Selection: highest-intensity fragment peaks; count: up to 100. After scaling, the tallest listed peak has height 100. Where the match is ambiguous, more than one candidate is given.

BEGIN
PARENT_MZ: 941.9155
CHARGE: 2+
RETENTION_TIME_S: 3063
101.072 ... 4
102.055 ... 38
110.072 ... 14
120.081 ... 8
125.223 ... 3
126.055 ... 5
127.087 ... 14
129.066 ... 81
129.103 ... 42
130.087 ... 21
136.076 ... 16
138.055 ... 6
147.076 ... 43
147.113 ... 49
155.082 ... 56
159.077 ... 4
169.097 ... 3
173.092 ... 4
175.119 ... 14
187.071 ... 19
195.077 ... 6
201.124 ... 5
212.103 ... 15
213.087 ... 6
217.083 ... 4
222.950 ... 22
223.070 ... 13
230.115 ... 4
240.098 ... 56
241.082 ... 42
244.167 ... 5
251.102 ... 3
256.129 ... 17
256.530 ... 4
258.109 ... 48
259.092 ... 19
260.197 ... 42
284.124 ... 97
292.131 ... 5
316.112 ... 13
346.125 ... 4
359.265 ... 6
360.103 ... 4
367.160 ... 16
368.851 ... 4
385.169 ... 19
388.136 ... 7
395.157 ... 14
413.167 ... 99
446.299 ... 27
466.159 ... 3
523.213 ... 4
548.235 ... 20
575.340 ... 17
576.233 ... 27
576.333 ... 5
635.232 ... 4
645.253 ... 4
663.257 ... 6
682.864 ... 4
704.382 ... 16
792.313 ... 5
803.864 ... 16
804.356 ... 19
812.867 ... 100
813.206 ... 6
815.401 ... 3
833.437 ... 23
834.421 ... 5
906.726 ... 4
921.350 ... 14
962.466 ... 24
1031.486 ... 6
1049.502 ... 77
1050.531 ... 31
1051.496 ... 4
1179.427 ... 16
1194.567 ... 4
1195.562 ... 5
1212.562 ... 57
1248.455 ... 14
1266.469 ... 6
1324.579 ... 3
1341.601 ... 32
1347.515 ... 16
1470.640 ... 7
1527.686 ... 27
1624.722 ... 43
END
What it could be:
1) EQPGEEYSEEEESVLK picked at isotope +1 (prob. 0.90)
Calculated mass: 1880.8163 Da
Intensity explained: 69%
Taxon: Homo sapiens
Neutral mass: 1881.816 Da (M+1 peak)
Ions assigned: 147.11 is y1, 260.20 is y2, 359.27 is y3, 446.30 is y4, 575.34 is y5, 704.38 is y6, 962.47 is y8, 1049.50 is y9, 1212.56 is y10, 1341.60 is y11, 1470.64 is y12, 1624.72 is y14, 812.87 is y14++, 258.11 is b2, 129.10 is y1-H2O, 130.09 is y1-NH3, 1031.49 is y9-H2O, 1324.58 is y11-NH3, 803.86 is y14-H2O++, 804.36 is y14-NH3++, 240.10 is b2-H2O, 241.08 is b2-NH3, 395.16 is b4-NH3, 523.21 is b5-H2O, 102.06 is a1, 230.12 is a2, 127.09 is int. PG-CO, 155.08 is int. PG, 159.08 is int. GE-CO, 187.07 is int. GE, 217.08 is int. SE, 251.10 is int. YS, 259.09 is int. EE, 284.12 is int. PGE, 316.11 is int. GEE, 346.13 is int. SEE, 388.14 is int. EEE, 413.17 is int. PGEE, 576.23 is int. PGEEY, 663.26 is int. PGEEYS, 101.07 is immonium Q, 136.08 is immonium Y

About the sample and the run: Species of origin: Homo sapiens. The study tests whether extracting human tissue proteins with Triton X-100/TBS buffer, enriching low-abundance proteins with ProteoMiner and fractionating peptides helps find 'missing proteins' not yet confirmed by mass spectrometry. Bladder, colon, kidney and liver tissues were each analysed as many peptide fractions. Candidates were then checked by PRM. Sample conditions: material: kidney tissue; method: LC-MS/MS, Q Exactive HF. The protease used was trypsin. The peptide ions were fragmented by HCD.